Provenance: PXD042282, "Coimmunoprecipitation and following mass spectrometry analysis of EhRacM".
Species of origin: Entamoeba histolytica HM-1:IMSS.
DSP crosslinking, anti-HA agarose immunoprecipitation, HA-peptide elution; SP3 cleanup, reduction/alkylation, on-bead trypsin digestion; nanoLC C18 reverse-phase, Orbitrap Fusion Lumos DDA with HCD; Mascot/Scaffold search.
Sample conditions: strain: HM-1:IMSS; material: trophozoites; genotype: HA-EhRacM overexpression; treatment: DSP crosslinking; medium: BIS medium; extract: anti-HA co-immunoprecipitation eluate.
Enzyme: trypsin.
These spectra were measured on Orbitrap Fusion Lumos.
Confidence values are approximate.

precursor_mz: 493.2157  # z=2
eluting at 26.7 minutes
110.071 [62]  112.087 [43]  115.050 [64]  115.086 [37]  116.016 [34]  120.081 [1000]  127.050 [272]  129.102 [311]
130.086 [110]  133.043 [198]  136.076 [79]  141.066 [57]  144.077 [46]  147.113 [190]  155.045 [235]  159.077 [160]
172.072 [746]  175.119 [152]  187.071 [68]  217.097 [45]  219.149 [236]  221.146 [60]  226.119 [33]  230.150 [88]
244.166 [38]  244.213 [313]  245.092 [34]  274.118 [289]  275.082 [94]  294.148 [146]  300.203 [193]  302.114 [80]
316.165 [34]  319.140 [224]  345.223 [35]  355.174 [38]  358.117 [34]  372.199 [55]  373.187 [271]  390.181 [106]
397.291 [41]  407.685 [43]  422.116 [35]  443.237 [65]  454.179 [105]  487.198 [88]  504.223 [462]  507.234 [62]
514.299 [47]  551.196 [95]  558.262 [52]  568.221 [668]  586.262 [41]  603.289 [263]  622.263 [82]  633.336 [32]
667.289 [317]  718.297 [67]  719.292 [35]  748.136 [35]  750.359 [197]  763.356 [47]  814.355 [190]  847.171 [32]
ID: GNFVNC(+57.02)M(+15.99)K
Match confidence: almost certain
Other possibilities: none in contention
Theoretical neutral mass: 984.4157 Da | Error: +1.1 ppm | Backbone bonds with an ion: 6 of 7 | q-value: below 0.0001 | Observed mass: 984.417 Da | Residues the ladder does not order: G1-N2
Peaks accounted for: F immonium (120.081), y1-H2O (129.102), y1-NH3 (130.086), C(cam) immonium (133.043), a2 (144.077), y1 (147.113), b2-NH3 (155.045), b2 (172.072), y2-CH4SO (230.150), internal-NC(+57.02) (275.082), y2 (294.148), b3-NH3 (302.114), b3 (319.140), y3-CH4SO (390.181), y6++ (407.685), internal-NC(+57.02)M(+15.99) (422.116), y3 (454.179), y4-CH4SO (504.223), y4-NH3 (551.196), y4 (568.221), y5-CH4SO (603.289), y5 (667.289), y6-CH4SO (750.359), y6 (814.355)